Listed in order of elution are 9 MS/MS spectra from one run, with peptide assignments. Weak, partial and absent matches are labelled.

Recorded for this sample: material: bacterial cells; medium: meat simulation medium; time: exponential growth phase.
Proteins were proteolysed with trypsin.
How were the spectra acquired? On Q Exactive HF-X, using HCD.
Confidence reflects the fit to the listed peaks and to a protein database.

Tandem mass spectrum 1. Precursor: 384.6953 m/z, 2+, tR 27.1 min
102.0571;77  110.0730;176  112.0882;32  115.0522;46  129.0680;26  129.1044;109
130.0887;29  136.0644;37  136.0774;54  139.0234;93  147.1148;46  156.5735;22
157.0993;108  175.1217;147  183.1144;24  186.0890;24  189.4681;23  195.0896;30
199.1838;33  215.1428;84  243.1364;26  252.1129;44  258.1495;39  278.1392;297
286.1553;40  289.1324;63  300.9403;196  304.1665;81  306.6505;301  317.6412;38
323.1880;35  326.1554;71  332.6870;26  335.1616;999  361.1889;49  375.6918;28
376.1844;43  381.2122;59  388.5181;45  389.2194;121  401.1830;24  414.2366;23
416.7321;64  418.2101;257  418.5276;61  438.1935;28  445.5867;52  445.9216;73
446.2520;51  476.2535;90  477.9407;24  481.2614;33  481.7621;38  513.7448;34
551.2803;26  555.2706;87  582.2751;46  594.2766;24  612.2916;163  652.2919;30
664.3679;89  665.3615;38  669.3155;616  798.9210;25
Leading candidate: VGGHNER - secure
PTMs: none; Chemical formula: C30H49N13O11; Theoretical neutral mass: 767.3674 Da; Error: +11.2 ppm; Intensity explained: 66%
What each peak is:
102.0571;77(immonium E)  110.0730;176(immonium H)  112.0882;32(immonium R-NH3)  115.0522;46(internal GG)  129.0680;26(?)  129.1044;109(a2)
130.0887;29(?)  136.0644;37(?)  136.0774;54(?)  139.0234;93(?)  147.1148;46(?)  156.5735;22(?)
157.0993;108(b2)  175.1217;147(y1)  183.1144;24(?)  186.0890;24(?)  189.4681;23(?)  195.0896;30(internal GH)
199.1838;33(?)  215.1428;84(?)  243.1364;26(?)  252.1129;44(internal HN)  258.1495;39(?)  278.1392;297(y4^2)
286.1553;40(y2-H2O)  289.1324;63(?)  300.9403;196(?)  304.1665;81(y2)  306.6505;301(y5^2)  317.6412;38(?)
323.1880;35(?)  326.1554;71(y6-H2O^2)  332.6870;26(?)  335.1616;999(y6^2)  361.1889;49(?)  375.6918;28(precursor-H2O^2)
376.1844;43(precursor-NH3^2)  381.2122;59(?)  388.5181;45(?)  389.2194;121(?)  401.1830;24(y3-NH3)  414.2366;23(?)
416.7321;64(?)  418.2101;257(y3)  418.5276;61(?)  438.1935;28(?)  445.5867;52(?)  445.9216;73(?)
446.2520;51(?)  476.2535;90(?)  477.9407;24(?)  481.2614;33(?)  481.7621;38(?)  513.7448;34(?)
551.2803;26(?)  555.2706;87(y4)  582.2751;46(?)  594.2766;24(y5-H2O)  612.2916;163(y5)  652.2919;30(y6-NH3)
664.3679;89(?)  665.3615;38(?)  669.3155;616(y6)  798.9210;25(?)

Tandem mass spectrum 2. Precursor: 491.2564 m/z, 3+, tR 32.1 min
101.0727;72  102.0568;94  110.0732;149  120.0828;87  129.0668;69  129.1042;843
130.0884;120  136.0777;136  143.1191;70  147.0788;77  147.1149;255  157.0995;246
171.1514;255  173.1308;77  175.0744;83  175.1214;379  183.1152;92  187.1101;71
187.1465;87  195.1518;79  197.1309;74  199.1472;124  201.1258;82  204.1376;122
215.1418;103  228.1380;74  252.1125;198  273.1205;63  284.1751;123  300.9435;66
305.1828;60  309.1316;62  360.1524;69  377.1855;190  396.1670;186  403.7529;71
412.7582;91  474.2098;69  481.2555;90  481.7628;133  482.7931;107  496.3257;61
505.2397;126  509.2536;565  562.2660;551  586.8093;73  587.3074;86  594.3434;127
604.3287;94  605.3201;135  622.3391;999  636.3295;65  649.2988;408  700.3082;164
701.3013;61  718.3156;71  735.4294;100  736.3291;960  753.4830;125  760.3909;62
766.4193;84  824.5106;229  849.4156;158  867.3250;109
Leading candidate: NHGSILISSGQSDR via the M+1 peak - secure
PTMs: none; Chemical formula: C59H99N21O23; Theoretical neutral mass: 1469.7223 Da; Intensity explained: 55%; Source protein: SDR family oxidoreductase (MX635_09390, A0AAW8RB38); Species: Carnobacterium divergens
What each peak is:
101.0727;72(immonium Q)  102.0568;94(?)  110.0732;149(immonium H)  120.0828;87(?)  129.0668;69(?)  129.1042;843(?)
130.0884;120(?)  136.0777;136(?)  143.1191;70(?)  147.0788;77(internal SS-CO)  147.1149;255(?)  157.0995;246(?)
171.1514;255(?)  173.1308;77(internal SI-CO)  175.0744;83(internal SS)  175.1214;379(y1)  183.1152;92(internal SI-H2O)  187.1101;71(?)
187.1465;87(?)  195.1518;79(?)  197.1309;74(?)  199.1472;124(?)  201.1258;82(internal SI)  204.1376;122(?)
215.1418;103(?)  228.1380;74(?)  252.1125;198(b2)  273.1205;63(y2-NH3)  284.1751;123(?)  300.9435;66(?)
305.1828;60(?)  309.1316;62(b3)  360.1524;69(y3-NH3)  377.1855;190(y3)  396.1670;186(b4)  403.7529;71(?)
412.7582;91(?)  474.2098;69(?)  481.2555;90(a5)  481.7628;133(?)  482.7931;107(?)  496.3257;61(?)
505.2397;126(y4)  509.2536;565(b5)  562.2660;551(y5)  586.8093;73(?)  587.3074;86(?)  594.3434;127(a6)
604.3287;94(b6-H2O)  605.3201;135(?)  622.3391;999(b6)  636.3295;65(?)  649.2988;408(y6)  700.3082;164(?)
701.3013;61(?)  718.3156;71(y7-H2O)  735.4294;100(b7)  736.3291;960(y7)  753.4830;125(?)  760.3909;62(?)
766.4193;84(?)  824.5106;229(?)  849.4156;158(y8)  867.3250;109(?)

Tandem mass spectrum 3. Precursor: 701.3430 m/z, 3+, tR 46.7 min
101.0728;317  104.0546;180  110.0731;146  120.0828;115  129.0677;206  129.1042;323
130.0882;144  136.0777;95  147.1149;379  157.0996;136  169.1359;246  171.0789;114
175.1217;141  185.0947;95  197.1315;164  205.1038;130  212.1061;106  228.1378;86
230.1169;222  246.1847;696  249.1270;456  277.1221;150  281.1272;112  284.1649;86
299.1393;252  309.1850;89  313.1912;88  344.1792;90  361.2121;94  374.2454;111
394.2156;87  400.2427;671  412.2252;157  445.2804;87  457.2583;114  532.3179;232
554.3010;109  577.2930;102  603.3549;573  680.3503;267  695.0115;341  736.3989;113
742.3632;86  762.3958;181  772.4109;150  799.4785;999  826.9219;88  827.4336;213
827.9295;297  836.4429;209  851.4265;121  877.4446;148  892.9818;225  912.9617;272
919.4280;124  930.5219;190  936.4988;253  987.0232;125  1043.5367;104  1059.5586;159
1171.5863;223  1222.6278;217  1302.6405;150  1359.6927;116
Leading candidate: EFATEAKDKTEDFIDDVK via the M+1 peak - probable
PTMs: none; Chemical formula: C92H141N21O35; Theoretical neutral mass: 2099.9899 Da; Intensity explained: 29%; Source protein: CsbD family protein (CKN69_06385, A0A2R8A3H7); Species: Carnobacterium divergens
What each peak is:
101.0728;317(?)  104.0546;180(?)  110.0731;146(?)  120.0828;115(immonium F)  129.0677;206(?)  129.1042;323(y1-H2O)
130.0882;144(y1-NH3)  136.0777;95(?)  147.1149;379(y1)  157.0996;136(?)  169.1359;246(?)  171.0789;114(?)
175.1217;141(?)  185.0947;95(?)  197.1315;164(?)  205.1038;130(?)  212.1061;106(?)  228.1378;86(?)
230.1169;222(?)  246.1847;696(y2)  249.1270;456(a2)  277.1221;150(b2)  281.1272;112(?)  284.1649;86(?)
299.1393;252(?)  309.1850;89(?)  313.1912;88(?)  344.1792;90(?)  361.2121;94(y3)  374.2454;111(?)
394.2156;87(?)  400.2427;671(?)  412.2252;157(?)  445.2804;87(?)  457.2583;114(?)  532.3179;232(?)
554.3010;109(?)  577.2930;102(?)  603.3549;573(?)  680.3503;267(?)  695.0115;341(precursor-H2O^3)  736.3989;113(y6)
742.3632;86(?)  762.3958;181(y13^2)  772.4109;150(?)  799.4785;999(?)  826.9219;88(y14^2)  827.4336;213(?)
827.9295;297(?)  836.4429;209(?)  851.4265;121(y7)  877.4446;148(y15^2)  892.9818;225(?)  912.9617;272(y16^2)
919.4280;124(b16-H2O^2)  930.5219;190(?)  936.4988;253(?)  987.0232;125(?)  1043.5367;104(?)  1059.5586;159(?)
1171.5863;223(?)  1222.6278;217(?)  1302.6405;150(?)  1359.6927;116(?)

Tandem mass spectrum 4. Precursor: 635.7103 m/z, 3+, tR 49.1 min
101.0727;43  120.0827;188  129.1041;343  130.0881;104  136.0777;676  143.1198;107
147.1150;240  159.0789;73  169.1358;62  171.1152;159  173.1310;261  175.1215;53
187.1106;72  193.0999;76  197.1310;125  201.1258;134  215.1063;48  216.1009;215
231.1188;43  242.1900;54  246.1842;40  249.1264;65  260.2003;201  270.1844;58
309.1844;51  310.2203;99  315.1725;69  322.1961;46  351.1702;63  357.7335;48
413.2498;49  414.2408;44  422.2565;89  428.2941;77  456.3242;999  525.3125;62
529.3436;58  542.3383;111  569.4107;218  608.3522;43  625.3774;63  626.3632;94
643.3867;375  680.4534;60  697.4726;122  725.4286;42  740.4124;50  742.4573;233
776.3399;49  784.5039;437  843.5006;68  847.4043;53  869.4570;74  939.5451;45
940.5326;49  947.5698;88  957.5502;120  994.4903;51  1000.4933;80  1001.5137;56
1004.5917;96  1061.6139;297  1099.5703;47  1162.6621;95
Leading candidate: SLKVTNVTGGYSQIPVLK via the M+1 peak - secure
PTMs: none; Chemical formula: C86H146N22O26; Theoretical neutral mass: 1903.0779 Da; Intensity explained: 76%; Source protein: ABC transporter ATP-binding protein (CKN69_08440, A0A7Z8G547); Species: Carnobacterium divergens
What each peak is:
101.0727;43(immonium Q)  120.0827;188(?)  129.1041;343(y1-H2O)  130.0881;104(y1-NH3)  136.0777;676(immonium Y)  143.1198;107(?)
147.1150;240(y1)  159.0789;73(internal TG)  169.1358;62(internal PV-CO)  171.1152;159(?)  173.1310;261(a2)  175.1215;53(?)
187.1106;72(?)  193.0999;76(?)  197.1310;125(internal PV)  201.1258;134(b2)  215.1063;48(?)  216.1009;215(internal TN)
231.1188;43(?)  242.1900;54(y2-H2O)  246.1842;40(?)  249.1264;65(?)  260.2003;201(y2)  270.1844;58(?)
309.1844;51(?)  310.2203;99(?)  315.1725;69(internal VTN)  322.1961;46(b6^2)  351.1702;63(?)  357.7335;48(?)
413.2498;49(b8-H2O^2)  414.2408;44(internal VTNV)  422.2565;89(b8^2)  428.2941;77(b4)  456.3242;999(y4)  525.3125;62(?)
529.3436;58(b5)  542.3383;111(?)  569.4107;218(y5)  608.3522;43(?)  625.3774;63(b6-H2O)  626.3632;94(b6-NH3)
643.3867;375(b6)  680.4534;60(?)  697.4726;122(y6)  725.4286;42(b7-NH3)  740.4124;50(?)  742.4573;233(b7)
776.3399;49(?)  784.5039;437(y7)  843.5006;68(b8)  847.4043;53(?)  869.4570;74(?)  939.5451;45(b10-H2O)
940.5326;49(?)  947.5698;88(y8)  957.5502;120(b10)  994.4903;51(?)  1000.4933;80(?)  1001.5137;56(?)
1004.5917;96(y9)  1061.6139;297(y10)  1099.5703;47(?)  1162.6621;95(y11)

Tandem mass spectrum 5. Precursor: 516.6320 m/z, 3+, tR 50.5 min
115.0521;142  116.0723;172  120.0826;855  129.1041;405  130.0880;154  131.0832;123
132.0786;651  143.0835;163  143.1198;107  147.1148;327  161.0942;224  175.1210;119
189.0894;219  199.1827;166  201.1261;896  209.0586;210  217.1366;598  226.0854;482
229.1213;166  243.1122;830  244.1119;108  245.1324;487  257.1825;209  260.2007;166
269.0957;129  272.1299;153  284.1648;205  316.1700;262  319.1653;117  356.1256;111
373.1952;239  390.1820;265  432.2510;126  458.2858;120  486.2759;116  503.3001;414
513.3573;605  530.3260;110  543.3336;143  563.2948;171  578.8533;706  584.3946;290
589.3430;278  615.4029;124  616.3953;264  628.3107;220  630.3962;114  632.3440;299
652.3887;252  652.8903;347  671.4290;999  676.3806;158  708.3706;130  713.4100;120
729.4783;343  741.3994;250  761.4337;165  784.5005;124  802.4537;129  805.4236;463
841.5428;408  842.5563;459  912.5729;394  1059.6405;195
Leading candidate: NQFPFAGISAPLRK via the M+2 peak - secure
PTMs: none; Chemical formula: C72H112N20O18; Theoretical neutral mass: 1544.8463 Da; Intensity explained: 44%
What each peak is:
115.0521;142(?)  116.0723;172(?)  120.0826;855(immonium F)  129.1041;405(y1-H2O)  130.0880;154(y1-NH3)  131.0832;123(?)
132.0786;651(?)  143.0835;163(?)  143.1198;107(?)  147.1148;327(y1)  161.0942;224(?)  175.1210;119(?)
189.0894;219(?)  199.1827;166(?)  201.1261;896(?)  209.0586;210(?)  217.1366;598(?)  226.0854;482(b2-NH3)
229.1213;166(?)  243.1122;830(b2)  244.1119;108(?)  245.1324;487(?)  257.1825;209(y4^2)  260.2007;166(?)
269.0957;129(?)  272.1299;153(?)  284.1648;205(?)  316.1700;262(internal PFA)  319.1653;117(?)  356.1256;111(?)
373.1952;239(?)  390.1820;265(b3)  432.2510;126(?)  458.2858;120(?)  486.2759;116(internal PFAGI)  503.3001;414(?)
513.3573;605(y4)  530.3260;110(y10^2)  543.3336;143(?)  563.2948;171(?)  578.8533;706(y11^2)  584.3946;290(y5)
589.3430;278(?)  615.4029;124(?)  616.3953;264(?)  628.3107;220(?)  630.3962;114(?)  632.3440;299(?)
652.3887;252(y12^2)  652.8903;347(y12^2 iso1)  671.4290;999(y6)  676.3806;158(?)  708.3706;130(?)  713.4100;120(?)
729.4783;343(?)  741.3994;250(?)  761.4337;165(?)  784.5005;124(?)  802.4537;129(?)  805.4236;463(?)
841.5428;408(y8)  842.5563;459(?)  912.5729;394(y9)  1059.6405;195(y10)

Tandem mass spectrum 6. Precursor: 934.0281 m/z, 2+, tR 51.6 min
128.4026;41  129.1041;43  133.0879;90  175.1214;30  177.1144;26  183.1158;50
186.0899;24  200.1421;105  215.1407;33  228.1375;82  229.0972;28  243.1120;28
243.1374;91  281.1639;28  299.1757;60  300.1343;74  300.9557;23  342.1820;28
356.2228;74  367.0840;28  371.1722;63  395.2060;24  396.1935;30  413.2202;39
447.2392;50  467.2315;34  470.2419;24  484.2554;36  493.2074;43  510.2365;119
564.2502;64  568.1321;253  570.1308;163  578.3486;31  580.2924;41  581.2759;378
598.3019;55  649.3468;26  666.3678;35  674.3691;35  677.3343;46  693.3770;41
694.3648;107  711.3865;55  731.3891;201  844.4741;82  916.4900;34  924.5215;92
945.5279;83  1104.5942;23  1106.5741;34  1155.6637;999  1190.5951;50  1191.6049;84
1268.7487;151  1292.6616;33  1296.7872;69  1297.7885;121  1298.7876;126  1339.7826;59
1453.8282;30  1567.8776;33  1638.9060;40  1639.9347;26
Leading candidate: QVANNALPLTIGGGIGQSR via the M+1 peak - secure
PTMs: none; Chemical formula: C79H136N26O26; Theoretical neutral mass: 1865.0119 Da; Intensity explained: 64%; Source protein: Aspartate--ammonia ligase (asnA, A0AAW8R766); Species: Carnobacterium divergens
What each peak is:
128.4026;41(?)  129.1041;43(?)  133.0879;90(?)  175.1214;30(y1)  177.1144;26(?)  183.1158;50(?)
186.0899;24(internal AN)  200.1421;105(a2)  215.1407;33(internal LT)  228.1375;82(b2)  229.0972;28(internal NN)  243.1120;28(?)
243.1374;91(?)  281.1639;28(b3-H2O)  299.1757;60(b3)  300.1343;74(internal ANN)  300.9557;23(?)  342.1820;28(?)
356.2228;74(?)  367.0840;28(?)  371.1722;63(internal ANNA)  395.2060;24(b4-H2O)  396.1935;30(b4-NH3)  413.2202;39(b4)
447.2392;50(y4)  467.2315;34(?)  470.2419;24(?)  484.2554;36(?)  493.2074;43(?)  510.2365;119(b5-NH3)
564.2502;64(?)  568.1321;253(?)  570.1308;163(?)  578.3486;31(?)  580.2924;41(b6-H2O)  581.2759;378(b6-NH3)
598.3019;55(b6)  649.3468;26(?)  666.3678;35(?)  674.3691;35(y7)  677.3343;46(?)  693.3770;41(b7-H2O)
694.3648;107(b7-NH3)  711.3865;55(b7)  731.3891;201(y8)  844.4741;82(y9)  916.4900;34(?)  924.5215;92(precursor-H2O^2)
945.5279;83(y10)  1104.5942;23(?)  1106.5741;34(?)  1155.6637;999(y12)  1190.5951;50(?)  1191.6049;84(?)
1268.7487;151(y13)  1292.6616;33(?)  1296.7872;69(?)  1297.7885;121(?)  1298.7876;126(?)  1339.7826;59(y14)
1453.8282;30(y15)  1567.8776;33(y16)  1638.9060;40(y17)  1639.9347;26(?)

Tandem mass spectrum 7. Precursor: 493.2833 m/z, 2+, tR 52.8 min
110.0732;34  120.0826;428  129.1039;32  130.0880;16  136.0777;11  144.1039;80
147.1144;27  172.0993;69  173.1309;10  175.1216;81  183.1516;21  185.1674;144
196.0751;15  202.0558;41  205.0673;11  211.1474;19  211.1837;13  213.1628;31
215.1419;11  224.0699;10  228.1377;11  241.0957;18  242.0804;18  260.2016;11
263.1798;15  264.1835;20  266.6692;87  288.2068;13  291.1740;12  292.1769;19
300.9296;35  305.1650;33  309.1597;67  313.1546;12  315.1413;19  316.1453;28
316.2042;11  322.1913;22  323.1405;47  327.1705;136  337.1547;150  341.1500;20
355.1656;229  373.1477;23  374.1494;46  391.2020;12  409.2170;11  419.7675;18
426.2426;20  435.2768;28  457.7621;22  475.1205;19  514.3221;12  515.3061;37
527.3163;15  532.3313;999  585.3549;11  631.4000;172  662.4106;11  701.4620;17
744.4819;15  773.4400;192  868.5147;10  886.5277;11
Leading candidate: D(-h2o)GSIVPIFR - uncertain; DGS(-h2o)IVPIFR - uncertain
Too few site-determining ions to place the modification firmly.
What each peak is, taking the likeliest candidate:
110.0732;34(?)  120.0826;428(immonium F)  129.1039;32(?)  130.0880;16(?)  136.0777;11(?)  144.1039;80(?)
147.1144;27(?)  172.0993;69(?)  173.1309;10(?)  175.1216;81(y1)  183.1516;21(internal PI-CO)  185.1674;144(internal IV-CO)
196.0751;15(?)  202.0558;41(?)  205.0673;11(?)  211.1474;19(internal PI)  211.1837;13(?)  213.1628;31(internal IV)
215.1419;11(?)  224.0699;10(b3-H2O)  228.1377;11(?)  241.0957;18(?)  242.0804;18(b3)  260.2016;11(?)
263.1798;15(?)  264.1835;20(?)  266.6692;87(y4^2)  288.2068;13(?)  291.1740;12(?)  292.1769;19(?)
300.9296;35(?)  305.1650;33(y2-NH3)  309.1597;67(?)  313.1546;12(?)  315.1413;19(?)  316.1453;28(?)
316.2042;11(y5^2)  322.1913;22(y2)  323.1405;47(?)  327.1705;136(a4)  337.1547;150(b4-H2O)  341.1500;20(?)
355.1656;229(b4)  373.1477;23(?)  374.1494;46(?)  391.2020;12(?)  409.2170;11(?)  419.7675;18(?)
426.2426;20(?)  435.2768;28(y3)  457.7621;22(?)  475.1205;19(?)  514.3221;12(y4-H2O)  515.3061;37(y4-NH3)
527.3163;15(?)  532.3313;999(y4)  585.3549;11(?)  631.4000;172(y5)  662.4106;11(?)  701.4620;17(?)
744.4819;15(y6)  773.4400;192(?)  868.5147;10(?)  886.5277;11(?)

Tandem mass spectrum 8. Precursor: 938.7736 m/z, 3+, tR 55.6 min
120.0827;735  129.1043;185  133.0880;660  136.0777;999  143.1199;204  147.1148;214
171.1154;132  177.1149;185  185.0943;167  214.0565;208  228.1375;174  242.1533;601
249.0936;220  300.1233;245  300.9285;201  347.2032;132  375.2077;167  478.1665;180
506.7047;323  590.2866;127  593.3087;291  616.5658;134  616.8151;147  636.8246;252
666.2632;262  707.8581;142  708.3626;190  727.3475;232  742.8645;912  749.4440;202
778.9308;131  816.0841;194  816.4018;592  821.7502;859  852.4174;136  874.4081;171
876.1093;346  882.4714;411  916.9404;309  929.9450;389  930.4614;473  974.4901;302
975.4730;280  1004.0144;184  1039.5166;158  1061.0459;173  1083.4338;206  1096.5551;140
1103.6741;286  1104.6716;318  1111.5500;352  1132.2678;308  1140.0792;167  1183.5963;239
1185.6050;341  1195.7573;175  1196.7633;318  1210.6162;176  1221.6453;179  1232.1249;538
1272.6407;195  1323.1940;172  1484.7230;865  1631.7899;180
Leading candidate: TM(ox)DNC(cam)VAFGAVFPDSPITFHEANEK via the M+1 peak - secure
PTMs: oxidation on M2 and carbamidomethylation on C5; Chemical formula: C123H181N31O41S2; Theoretical neutral mass: 2812.2473 Da; Intensity explained: 35%
What each peak is:
120.0827;735(immonium F)  129.1043;185(y1-H2O)  133.0880;660(?)  136.0777;999(?)  143.1199;204(?)  147.1148;214(y1)
171.1154;132(?)  177.1149;185(?)  185.0943;167(b2-CH4SO)  214.0565;208(?)  228.1375;174(internal GAV)  242.1533;601(?)
249.0936;220(b2)  300.1233;245(b3-CH4SO)  300.9285;201(?)  347.2032;132(?)  375.2077;167(internal VAFG)  478.1665;180(b4)
506.7047;323(?)  590.2866;127(y5)  593.3087;291(y10^2)  616.5658;134(?)  616.8151;147(?)  636.8246;252(y11^2)
666.2632;262(?)  707.8581;142(?)  708.3626;190(?)  727.3475;232(y6)  742.8645;912(y13^2)  749.4440;202(?)
778.9308;131(?)  816.0841;194(?)  816.4018;592(y14^2)  821.7502;859(?)  852.4174;136(?)  874.4081;171(?)
876.1093;346(?)  882.4714;411(?)  916.9404;309(?)  929.9450;389(?)  930.4614;473(?)  974.4901;302(?)
975.4730;280(y8)  1004.0144;184(?)  1039.5166;158(?)  1061.0459;173(?)  1083.4338;206(b10)  1096.5551;140(?)
1103.6741;286(?)  1104.6716;318(?)  1111.5500;352(?)  1132.2678;308(?)  1140.0792;167(?)  1183.5963;239(?)
1185.6050;341(y10)  1195.7573;175(?)  1196.7633;318(?)  1210.6162;176(?)  1221.6453;179(?)  1232.1249;538(?)
1272.6407;195(y11)  1323.1940;172(?)  1484.7230;865(y13)  1631.7899;180(y14)

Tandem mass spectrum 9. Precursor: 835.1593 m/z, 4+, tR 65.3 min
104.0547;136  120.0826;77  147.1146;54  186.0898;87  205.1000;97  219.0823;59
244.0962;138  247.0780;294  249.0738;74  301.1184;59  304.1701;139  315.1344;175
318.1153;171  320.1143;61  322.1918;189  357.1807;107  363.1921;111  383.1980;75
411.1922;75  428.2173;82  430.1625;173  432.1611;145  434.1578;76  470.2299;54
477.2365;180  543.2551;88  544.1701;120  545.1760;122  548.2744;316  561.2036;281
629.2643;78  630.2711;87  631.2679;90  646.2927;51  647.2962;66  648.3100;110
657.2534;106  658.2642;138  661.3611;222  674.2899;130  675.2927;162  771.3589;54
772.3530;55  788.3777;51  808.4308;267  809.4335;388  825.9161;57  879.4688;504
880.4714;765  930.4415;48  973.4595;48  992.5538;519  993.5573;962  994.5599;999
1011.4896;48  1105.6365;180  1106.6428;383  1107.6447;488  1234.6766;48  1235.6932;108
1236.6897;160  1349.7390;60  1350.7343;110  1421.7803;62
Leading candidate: FGVVEGLMTTIHAYTGDQM(ox)TLDGPHPGGDFR via the M+2 peak - uncertain; FGVVEGLM(ox)TTIHAYTGDQMTLDGPHPGGDFR via the M+2 peak - outside chance
Too few site-determining ions to place the modification firmly.
What each peak is, taking the likeliest candidate:
104.0547;136(immonium M)  120.0826;77(immonium F)  147.1146;54(?)  186.0898;87(?)  205.1000;97(b2)  219.0823;59(?)
244.0962;138(?)  247.0780;294(?)  249.0738;74(?)  301.1184;59(?)  304.1701;139(b3)  315.1344;175(?)
318.1153;171(?)  320.1143;61(?)  322.1918;189(y2)  357.1807;107(?)  363.1921;111(?)  383.1980;75(?)
411.1922;75(?)  428.2173;82(?)  430.1625;173(?)  432.1611;145(?)  434.1578;76(?)  470.2299;54(y9^2)
477.2365;180(?)  543.2551;88(?)  544.1701;120(?)  545.1760;122(?)  548.2744;316(?)  561.2036;281(?)
629.2643;78(?)  630.2711;87(?)  631.2679;90(?)  646.2927;51(?)  647.2962;66(?)  648.3100;110(y6)
657.2534;106(?)  658.2642;138(?)  661.3611;222(?)  674.2899;130(?)  675.2927;162(?)  771.3589;54(?)
772.3530;55(y14^2)  788.3777;51(?)  808.4308;267(?)  809.4335;388(?)  825.9161;57(?)  879.4688;504(?)
880.4714;765(?)  930.4415;48(?)  973.4595;48(?)  992.5538;519(?)  993.5573;962(?)  994.5599;999(?)
1011.4896;48(y28^3)  1105.6365;180(?)  1106.6428;383(?)  1107.6447;488(?)  1234.6766;48(?)  1235.6932;108(?)
1236.6897;160(?)  1349.7390;60(?)  1350.7343;110(?)  1421.7803;62(?)